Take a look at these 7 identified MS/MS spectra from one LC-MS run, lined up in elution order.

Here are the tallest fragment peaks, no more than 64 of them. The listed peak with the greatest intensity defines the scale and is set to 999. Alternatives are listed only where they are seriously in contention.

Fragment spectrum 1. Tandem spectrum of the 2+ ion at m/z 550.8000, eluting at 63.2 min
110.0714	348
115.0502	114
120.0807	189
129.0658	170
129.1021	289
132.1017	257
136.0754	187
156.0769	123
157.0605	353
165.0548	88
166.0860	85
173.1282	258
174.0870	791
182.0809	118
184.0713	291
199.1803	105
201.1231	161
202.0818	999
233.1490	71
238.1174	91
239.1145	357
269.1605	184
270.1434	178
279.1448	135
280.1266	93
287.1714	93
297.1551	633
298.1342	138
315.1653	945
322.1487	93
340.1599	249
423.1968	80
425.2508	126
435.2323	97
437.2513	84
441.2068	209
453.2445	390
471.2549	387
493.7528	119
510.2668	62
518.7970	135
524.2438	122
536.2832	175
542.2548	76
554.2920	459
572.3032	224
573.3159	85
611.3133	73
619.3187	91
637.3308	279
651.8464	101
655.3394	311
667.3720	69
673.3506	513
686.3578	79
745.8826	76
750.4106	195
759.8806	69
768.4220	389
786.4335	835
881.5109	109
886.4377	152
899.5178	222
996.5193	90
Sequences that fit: {"NSILTTHTTL": 0.99}
Fragment ions:
110.0714	348	H immonium
115.0502	114	?
120.0807	189	?
129.0658	170	?
129.1021	289	?
132.1017	257	y1
136.0754	187	?
156.0769	123	?
157.0605	353	?
165.0548	88	?
166.0860	85	?
173.1282	258	int(SI-CO)
174.0870	791	a2
182.0809	118	?
184.0713	291	b2-H2O
199.1803	105	?
201.1231	161	int(SI)
202.0818	999	b2
233.1490	71	y2
238.1174	91	?
239.1145	357	int(TH)
269.1605	184	?
270.1434	178	?
279.1448	135	?
280.1266	93	?
287.1714	93	a3
297.1551	633	b3-H2O
298.1342	138	?
315.1653	945	b3
322.1487	93	int(TTH-H2O)
340.1599	249	int(TTH)
423.1968	80	?
425.2508	126	?
435.2323	97	?
437.2513	84	?
441.2068	209	int(TTHT)
453.2445	390	y4-H2O
471.2549	387	y4
493.7528	119	?
510.2668	62	?
518.7970	135	?
524.2438	122	?
536.2832	175	?
542.2548	76	?
554.2920	459	y5-H2O
572.3032	224	y5
573.3159	85	?
611.3133	73	?
619.3187	91	?
637.3308	279	?
651.8464	101	?
655.3394	311	y6-H2O
667.3720	69	?
673.3506	513	y6
686.3578	79	?
745.8826	76	?
750.4106	195	?
759.8806	69	?
768.4220	389	y7-H2O
786.4335	835	y7
881.5109	109	y8-H2O
886.4377	152	?
899.5178	222	y8
996.5193	90	?

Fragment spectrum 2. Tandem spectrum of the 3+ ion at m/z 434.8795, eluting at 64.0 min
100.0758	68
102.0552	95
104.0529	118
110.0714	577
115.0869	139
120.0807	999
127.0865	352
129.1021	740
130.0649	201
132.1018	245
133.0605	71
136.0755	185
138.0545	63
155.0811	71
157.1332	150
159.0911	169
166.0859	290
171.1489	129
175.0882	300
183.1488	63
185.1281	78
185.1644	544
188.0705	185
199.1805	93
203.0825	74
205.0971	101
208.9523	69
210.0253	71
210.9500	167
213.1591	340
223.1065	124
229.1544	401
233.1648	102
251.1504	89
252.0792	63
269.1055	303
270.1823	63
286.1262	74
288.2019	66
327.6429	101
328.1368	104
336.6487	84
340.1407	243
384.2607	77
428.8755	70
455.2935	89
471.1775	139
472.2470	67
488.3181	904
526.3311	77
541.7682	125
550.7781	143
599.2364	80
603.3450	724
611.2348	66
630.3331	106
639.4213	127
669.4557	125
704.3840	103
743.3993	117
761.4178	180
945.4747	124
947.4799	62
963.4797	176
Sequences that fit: {"AMHW(ox)GTDSRLL": 0.90, "AM(ox)HWGTDSRLL": 0.05}
The site of the modification is ambiguous.
Fragment ions (top candidate):
100.0758	68	?
102.0552	95	?
104.0529	118	M immonium
110.0714	577	H immonium
115.0869	139	?
120.0807	999	?
127.0865	352	?
129.1021	740	?
130.0649	201	?
132.1018	245	y1
133.0605	71	?
136.0755	185	?
138.0545	63	?
155.0811	71	?
157.1332	150	?
159.0911	169	W immonium
166.0859	290	?
171.1489	129	?
175.0882	300	a2
183.1488	63	?
185.1281	78	?
185.1644	544	?
188.0705	185	?
199.1805	93	?
203.0825	74	b2
205.0971	101	?
208.9523	69	?
210.0253	71	?
210.9500	167	?
213.1591	340	?
223.1065	124	?
229.1544	401	?
233.1648	102	?
251.1504	89	?
252.0792	63	?
269.1055	303	?
270.1823	63	?
286.1262	74	?
288.2019	66	?
327.6429	101	?
328.1368	104	?
336.6487	84	?
340.1407	243	b3
384.2607	77	y3-NH3
428.8755	70	prec-H2O^3+
455.2935	89	?
471.1775	139	int(MHW(ox))
472.2470	67	int(DSRL)
488.3181	904	y4
526.3311	77	?
541.7682	125	y9-H2O^2+
550.7781	143	y9^2+
599.2364	80	b5
603.3450	724	y5
611.2348	66	?
630.3331	106	?
639.4213	127	?
669.4557	125	?
704.3840	103	y6
743.3993	117	y7-H2O
761.4178	180	y7
945.4747	124	y8-H2O
947.4799	62	?
963.4797	176	y8

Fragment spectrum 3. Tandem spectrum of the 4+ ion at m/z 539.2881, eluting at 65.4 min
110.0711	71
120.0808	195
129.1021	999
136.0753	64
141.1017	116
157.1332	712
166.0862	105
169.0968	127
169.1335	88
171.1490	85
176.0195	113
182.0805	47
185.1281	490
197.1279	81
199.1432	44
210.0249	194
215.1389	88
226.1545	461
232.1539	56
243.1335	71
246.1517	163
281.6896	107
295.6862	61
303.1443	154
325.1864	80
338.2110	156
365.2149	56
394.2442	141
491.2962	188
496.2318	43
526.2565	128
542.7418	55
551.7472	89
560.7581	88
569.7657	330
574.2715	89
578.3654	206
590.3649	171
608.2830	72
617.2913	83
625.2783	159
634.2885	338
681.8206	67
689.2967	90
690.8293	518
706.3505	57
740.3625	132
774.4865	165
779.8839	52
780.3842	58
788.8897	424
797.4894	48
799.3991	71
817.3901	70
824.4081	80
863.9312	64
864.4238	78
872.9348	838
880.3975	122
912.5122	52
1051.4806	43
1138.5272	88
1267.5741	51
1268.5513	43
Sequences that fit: {"LAPKPAPVLESSFKDRDHF": 0.99}
Fragment ions:
110.0711	71	H immonium
120.0808	195	F immonium
129.1021	999	?
136.0753	64	?
141.1017	116	int(AP-CO)
157.1332	712	a2
166.0862	105	y1
169.0968	127	int(AP)
169.1335	88	?
171.1490	85	?
176.0195	113	?
182.0805	47	?
185.1281	490	b2
197.1279	81	b4-NH3^2+
199.1432	44	?
210.0249	194	?
215.1389	88	int(LE-CO)
226.1545	461	int(PK)
232.1539	56	?
243.1335	71	int(LE)
246.1517	163	?
281.6896	107	?
295.6862	61	?
303.1443	154	y2
325.1864	80	?
338.2110	156	b7^2+
365.2149	56	int(PAPV)
394.2442	141	int(APKP)
491.2962	188	int(PKPAP)
496.2318	43	?
526.2565	128	?
542.7418	55	?
551.7472	89	?
560.7581	88	y9-H2O^2+
569.7657	330	y9^2+
574.2715	89	y4
578.3654	206	b6
590.3649	171	int(PKPAPV)
608.2830	72	?
617.2913	83	?
625.2783	159	y10-H2O^2+
634.2885	338	y10^2+
681.8206	67	y11-H2O^2+
689.2967	90	y5
690.8293	518	y11^2+
706.3505	57	?
740.3625	132	y12^2+
774.4865	165	b8
779.8839	52	y13-H2O^2+
780.3842	58	y13-NH3^2+
788.8897	424	y13^2+
797.4894	48	?
799.3991	71	?
817.3901	70	y6
824.4081	80	y14^2+
863.9312	64	y15-H2O^2+
864.4238	78	y15-NH3^2+
872.9348	838	y15^2+
880.3975	122	?
912.5122	52	?
1051.4806	43	?
1138.5272	88	y9
1267.5741	51	y10
1268.5513	43	?

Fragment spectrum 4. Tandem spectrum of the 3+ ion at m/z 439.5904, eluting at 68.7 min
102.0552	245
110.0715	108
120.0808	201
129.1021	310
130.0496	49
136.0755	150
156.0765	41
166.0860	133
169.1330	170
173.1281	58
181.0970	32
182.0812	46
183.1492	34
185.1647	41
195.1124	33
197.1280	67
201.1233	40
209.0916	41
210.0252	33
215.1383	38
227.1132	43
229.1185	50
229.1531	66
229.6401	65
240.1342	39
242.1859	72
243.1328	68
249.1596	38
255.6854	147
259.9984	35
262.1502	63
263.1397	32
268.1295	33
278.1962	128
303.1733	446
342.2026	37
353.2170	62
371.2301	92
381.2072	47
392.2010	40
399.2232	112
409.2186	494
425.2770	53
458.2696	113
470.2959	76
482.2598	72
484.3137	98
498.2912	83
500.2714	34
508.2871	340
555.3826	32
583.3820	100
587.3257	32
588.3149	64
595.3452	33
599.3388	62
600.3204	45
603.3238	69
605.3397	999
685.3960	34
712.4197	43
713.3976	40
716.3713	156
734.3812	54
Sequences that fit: {"LKELVEPVSRF": 0.99}
Fragment ions:
102.0552	245	E immonium
110.0715	108	?
120.0808	201	F immonium
129.1021	310	?
130.0496	49	?
136.0755	150	?
156.0765	41	?
166.0860	133	y1
169.1330	170	int(PV-CO)
173.1281	58	?
181.0970	32	?
182.0812	46	?
183.1492	34	?
185.1647	41	?
195.1124	33	?
197.1280	67	int(PV)
201.1233	40	int(VE-CO)
209.0916	41	?
210.0252	33	?
215.1383	38	int(EL-CO)
227.1132	43	?
229.1185	50	int(VE)
229.1531	66	?
229.6401	65	?
240.1342	39	?
242.1859	72	b2
243.1328	68	int(EL)
249.1596	38	?
255.6854	147	?
259.9984	35	?
262.1502	63	?
263.1397	32	?
268.1295	33	?
278.1962	128	?
303.1733	446	y5^2+
342.2026	37	int(ELV)
353.2170	62	b3-H2O
371.2301	92	b3
381.2072	47	?
392.2010	40	?
399.2232	112	?
409.2186	494	y3
425.2770	53	?
458.2696	113	?
470.2959	76	int(KELV)
482.2598	72	?
484.3137	98	b4
498.2912	83	b9^2+
500.2714	34	?
508.2871	340	y4
555.3826	32	a5
583.3820	100	b5
587.3257	32	y5-H2O
588.3149	64	y5-NH3
595.3452	33	?
599.3388	62	?
600.3204	45	?
603.3238	69	?
605.3397	999	y5
685.3960	34	?
712.4197	43	b6
713.3976	40	?
716.3713	156	y6-H2O
734.3812	54	y6

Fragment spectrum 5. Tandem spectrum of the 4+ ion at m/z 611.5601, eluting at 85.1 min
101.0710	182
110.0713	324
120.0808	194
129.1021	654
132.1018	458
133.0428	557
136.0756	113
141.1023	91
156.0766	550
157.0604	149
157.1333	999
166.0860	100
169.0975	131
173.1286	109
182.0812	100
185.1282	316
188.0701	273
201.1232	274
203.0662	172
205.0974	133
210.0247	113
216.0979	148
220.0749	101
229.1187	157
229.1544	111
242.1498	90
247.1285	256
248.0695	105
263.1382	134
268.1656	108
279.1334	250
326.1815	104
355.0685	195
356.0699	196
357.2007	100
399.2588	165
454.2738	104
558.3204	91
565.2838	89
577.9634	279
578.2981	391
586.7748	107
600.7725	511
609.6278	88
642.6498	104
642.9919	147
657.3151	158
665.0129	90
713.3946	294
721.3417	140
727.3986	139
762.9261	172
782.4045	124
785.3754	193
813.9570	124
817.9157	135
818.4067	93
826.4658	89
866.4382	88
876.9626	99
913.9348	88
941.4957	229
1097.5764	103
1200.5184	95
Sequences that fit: {"SDDHYRVAGAQIQGAKEVLASDL": 0.90}
Fragment ions:
101.0710	182	Q immonium
110.0713	324	H immonium
120.0808	194	?
129.1021	654	?
132.1018	458	y1
133.0428	557	?
136.0756	113	Y immonium
141.1023	91	?
156.0766	550	?
157.0604	149	?
157.1333	999	?
166.0860	100	?
169.0975	131	?
173.1286	109	?
182.0812	100	?
185.1282	316	?
188.0701	273	?
201.1232	274	?
203.0662	172	b2
205.0974	133	?
210.0247	113	?
216.0979	148	?
220.0749	101	?
229.1187	157	y2-H2O
229.1544	111	?
242.1498	90	?
247.1285	256	y2
248.0695	105	?
263.1382	134	?
268.1656	108	?
279.1334	250	?
326.1815	104	?
355.0685	195	?
356.0699	196	?
357.2007	100	?
399.2588	165	?
454.2738	104	?
558.3204	91	?
565.2838	89	?
577.9634	279	?
578.2981	391	?
586.7748	107	?
600.7725	511	b11^2+
609.6278	88	b17^3+
642.6498	104	b18^3+
642.9919	147	?
657.3151	158	b12^2+
665.0129	90	?
713.3946	294	y14-NH3^2+
721.3417	140	b13^2+
727.3986	139	?
762.9261	172	?
782.4045	124	?
785.3754	193	b15^2+
813.9570	124	?
817.9157	135	?
818.4067	93	?
826.4658	89	y17-H2O^2+
866.4382	88	?
876.9626	99	?
913.9348	88	b17^2+
941.4957	229	?
1097.5764	103	?
1200.5184	95	b11

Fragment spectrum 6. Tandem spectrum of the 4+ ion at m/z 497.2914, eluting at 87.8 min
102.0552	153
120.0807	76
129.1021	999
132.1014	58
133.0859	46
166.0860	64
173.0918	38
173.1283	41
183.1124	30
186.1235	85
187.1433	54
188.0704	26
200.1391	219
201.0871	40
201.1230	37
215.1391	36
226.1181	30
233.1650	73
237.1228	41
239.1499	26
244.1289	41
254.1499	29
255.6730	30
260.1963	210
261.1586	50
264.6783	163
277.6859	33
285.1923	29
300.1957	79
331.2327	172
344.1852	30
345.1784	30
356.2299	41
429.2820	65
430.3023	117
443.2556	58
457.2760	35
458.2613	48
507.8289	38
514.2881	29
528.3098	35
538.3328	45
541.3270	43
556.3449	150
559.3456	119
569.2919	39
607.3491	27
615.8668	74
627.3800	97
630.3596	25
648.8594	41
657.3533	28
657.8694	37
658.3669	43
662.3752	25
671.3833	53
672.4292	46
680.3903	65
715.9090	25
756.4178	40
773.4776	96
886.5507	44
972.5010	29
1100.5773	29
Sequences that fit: {"VGKASLAETDKITLEVAKL": 0.99}
Fragment ions:
102.0552	153	E immonium
120.0807	76	?
129.1021	999	a2
132.1014	58	y1
133.0859	46	?
166.0860	64	?
173.0918	38	int(AE-CO)
173.1283	41	int(SL-CO)
183.1124	30	int(SL-H2O)
186.1235	85	int(GK)
187.1433	54	int(IT-CO)
188.0704	26	?
200.1391	219	int(KA)
201.0871	40	int(AE)
201.1230	37	int(SL)
215.1391	36	int(IT)
226.1181	30	?
233.1650	73	?
237.1228	41	?
239.1499	26	?
244.1289	41	int(DK)
254.1499	29	?
255.6730	30	?
260.1963	210	y2
261.1586	50	?
264.6783	163	?
277.6859	33	?
285.1923	29	b3
300.1957	79	?
331.2327	172	y3
344.1852	30	?
345.1784	30	int(TDK)
356.2299	41	b4
429.2820	65	?
430.3023	117	y4
443.2556	58	b5
457.2760	35	?
458.2613	48	int(TDKI)
507.8289	38	y9^2+
514.2881	29	?
528.3098	35	?
538.3328	45	b6-H2O
541.3270	43	y5-H2O
556.3449	150	b6
559.3456	119	y5
569.2919	39	?
607.3491	27	b12^2+
615.8668	74	y11^2+
627.3800	97	b7
630.3596	25	?
648.8594	41	b13-H2O^2+
657.3533	28	?
657.8694	37	b13^2+
658.3669	43	b13^2+ M+1
662.3752	25	?
671.3833	53	y12-H2O^2+
672.4292	46	y6
680.3903	65	y12^2+
715.9090	25	y13^2+
756.4178	40	b8
773.4776	96	y7
886.5507	44	y8
972.5010	29	b10
1100.5773	29	b11

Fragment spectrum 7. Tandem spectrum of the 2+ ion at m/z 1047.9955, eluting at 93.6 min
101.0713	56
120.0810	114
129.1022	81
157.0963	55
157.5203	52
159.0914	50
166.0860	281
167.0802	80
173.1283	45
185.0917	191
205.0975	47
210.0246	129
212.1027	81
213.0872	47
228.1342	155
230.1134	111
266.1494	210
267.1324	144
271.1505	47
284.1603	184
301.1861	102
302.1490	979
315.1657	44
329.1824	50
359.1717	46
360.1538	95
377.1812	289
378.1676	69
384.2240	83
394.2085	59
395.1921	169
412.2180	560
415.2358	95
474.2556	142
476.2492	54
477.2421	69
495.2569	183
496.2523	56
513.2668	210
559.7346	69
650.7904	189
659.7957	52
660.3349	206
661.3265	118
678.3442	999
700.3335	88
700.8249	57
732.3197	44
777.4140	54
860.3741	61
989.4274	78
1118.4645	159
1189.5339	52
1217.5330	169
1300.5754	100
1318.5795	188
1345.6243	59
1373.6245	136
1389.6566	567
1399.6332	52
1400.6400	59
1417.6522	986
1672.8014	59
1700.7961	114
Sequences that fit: {"NRSGMWQEEVTVPSVQTF": 0.99}
Fragment ions:
101.0713	56	Q immonium
120.0810	114	F immonium
129.1022	81	?
157.0963	55	int(PS-CO)
157.5203	52	?
159.0914	50	W immonium
166.0860	281	y1
167.0802	80	int(PS-H2O)
173.1283	45	?
185.0917	191	int(PS)
205.0975	47	?
210.0246	129	?
212.1027	81	int(QT-H2O)
213.0872	47	?
228.1342	155	int(VQ)
230.1134	111	int(QT)
266.1494	210	int(VPS-H2O)
267.1324	144	y2
271.1505	47	b2
284.1603	184	int(VPS)
301.1861	102	?
302.1490	979	?
315.1657	44	int(SVQ)
329.1824	50	int(VQT)
359.1717	46	?
360.1538	95	?
377.1812	289	y3-H2O
378.1676	69	y3-NH3
384.2240	83	?
394.2085	59	?
395.1921	169	y3
412.2180	560	int(PSVQ)
415.2358	95	?
474.2556	142	?
476.2492	54	y4-H2O
477.2421	69	?
495.2569	183	?
496.2523	56	?
513.2668	210	int(PSVQT)
559.7346	69	b9^2+
650.7904	189	b11-H2O^2+
659.7957	52	b11^2+
660.3349	206	y6-H2O
661.3265	118	y6-NH3
678.3442	999	y6
700.3335	88	b12-H2O^2+
700.8249	57	b12-NH3^2+
732.3197	44	b6
777.4140	54	y7
860.3741	61	b7
989.4274	78	b8
1118.4645	159	b9
1189.5339	52	a10
1217.5330	169	b10
1300.5754	100	b11-H2O
1318.5795	188	b11
1345.6243	59	?
1373.6245	136	?
1389.6566	567	a12
1399.6332	52	b12-H2O
1400.6400	59	b12-NH3
1417.6522	986	b12
1672.8014	59	a15
1700.7961	114	b15

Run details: Organism(s): Homo sapiens. Digestion protease: chymotrypsin. Which instrument and fragmentation? Q Exactive Plus and HCD.